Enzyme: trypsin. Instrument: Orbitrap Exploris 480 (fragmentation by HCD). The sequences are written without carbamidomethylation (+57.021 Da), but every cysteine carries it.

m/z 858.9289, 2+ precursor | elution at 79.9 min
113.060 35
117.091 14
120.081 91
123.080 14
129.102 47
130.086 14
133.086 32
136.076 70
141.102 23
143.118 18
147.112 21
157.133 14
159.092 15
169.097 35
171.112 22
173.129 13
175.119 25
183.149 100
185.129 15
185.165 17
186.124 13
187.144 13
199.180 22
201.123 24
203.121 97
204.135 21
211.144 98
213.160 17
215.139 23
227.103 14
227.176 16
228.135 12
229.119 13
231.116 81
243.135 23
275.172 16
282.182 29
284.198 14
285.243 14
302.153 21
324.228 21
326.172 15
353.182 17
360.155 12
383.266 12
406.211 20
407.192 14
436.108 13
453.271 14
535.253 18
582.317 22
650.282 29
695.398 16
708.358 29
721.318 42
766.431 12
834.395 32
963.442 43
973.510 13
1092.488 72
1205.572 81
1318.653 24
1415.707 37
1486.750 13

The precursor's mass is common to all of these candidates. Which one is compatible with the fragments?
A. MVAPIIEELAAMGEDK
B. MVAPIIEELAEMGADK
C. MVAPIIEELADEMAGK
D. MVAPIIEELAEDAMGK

It is C, MVAPIIEELADEMAGK. Ion types: b and y; matched: 13 for A, 13 for B, 17 for C and 15 for D.

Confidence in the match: 0.99
Peak annotations: {"129.102": "y1-H2O", "130.086": "y1-NH3", "147.112": "y1", "186.124": "y2-H2O", "203.121": "a2", "204.135": "y2", "231.116": "b2", "275.172": "y3", "282.182": "int API", "302.153": "b3", "324.228": "int PII", "406.211": "y4", "453.271": "int PIIE", "535.253": "y5", "582.317": "int PIIEE", "650.282": "y6", "695.398": "int PIIEEL", "708.358": "y13²⁺", "721.318": "y7", "834.395": "y8", "963.442": "y9", "1092.488": "y10", "1205.572": "y11", "1318.653": "y12", "1415.707": "y13", "1486.750": "y14"}